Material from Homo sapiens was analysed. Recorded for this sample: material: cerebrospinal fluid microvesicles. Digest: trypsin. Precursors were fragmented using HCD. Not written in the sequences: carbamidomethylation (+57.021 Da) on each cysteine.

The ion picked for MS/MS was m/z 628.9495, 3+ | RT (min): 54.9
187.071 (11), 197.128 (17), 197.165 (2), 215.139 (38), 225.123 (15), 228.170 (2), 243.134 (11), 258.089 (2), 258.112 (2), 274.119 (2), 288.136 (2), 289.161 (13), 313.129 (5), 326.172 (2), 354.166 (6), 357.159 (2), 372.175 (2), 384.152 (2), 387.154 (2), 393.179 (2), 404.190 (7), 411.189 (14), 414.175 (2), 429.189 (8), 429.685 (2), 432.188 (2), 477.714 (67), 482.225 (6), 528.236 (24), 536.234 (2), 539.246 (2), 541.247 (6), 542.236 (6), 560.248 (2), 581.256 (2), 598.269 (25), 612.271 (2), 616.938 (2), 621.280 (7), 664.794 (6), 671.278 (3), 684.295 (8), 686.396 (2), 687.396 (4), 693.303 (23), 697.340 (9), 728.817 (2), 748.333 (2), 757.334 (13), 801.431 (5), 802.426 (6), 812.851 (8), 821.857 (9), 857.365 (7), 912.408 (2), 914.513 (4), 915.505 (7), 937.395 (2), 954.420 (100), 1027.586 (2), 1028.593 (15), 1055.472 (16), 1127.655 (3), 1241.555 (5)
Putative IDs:
* ELEGAGSWTPCVGHDGGR [near certain]
Mods: only the fixed ones
Precursor error: +2.4 ppm
Intensity explained: 82%
Cleavages seen: 14 of 17
Source protein: Sodium/iodide cotransporter (SLC5A5, Q92911)
Protein's organism: Homo sapiens
Order not shown by the fragments: E1-L2, G16-R18
Ion assignments: y3 = 289.161, y4 = 404.190, y5 = 541.247, y6 = 598.269, y7 = 697.340, y8 = 857.365, y8++ = 429.189, y9 = 954.420, y9++ = 477.714, y10 = 1055.472, y10++ = 528.236, y11 = 1241.555, y11++ = 621.280, y12++ = 664.794, y13++ = 693.303, y14++ = 728.817, y15++ = 757.334, y16++ = 821.857, b2 = 243.134, b3 = 372.175, y9-NH3 = 937.395, y11-H2O++ = 612.271, y13-H2O++ = 684.295, y15-H2O++ = 748.333, y16-H2O++ = 812.851, b2-H2O = 225.123, b3-H2O = 354.166, b4-H2O = 411.189, b5-H2O = 482.225, b6-H2O = 539.246, a2 = 215.139, int. EG = 187.071, int. PC = 258.089, int. SW = 274.119, int. WT = 288.136, int. PCV = 357.159, int. GSWT = 432.188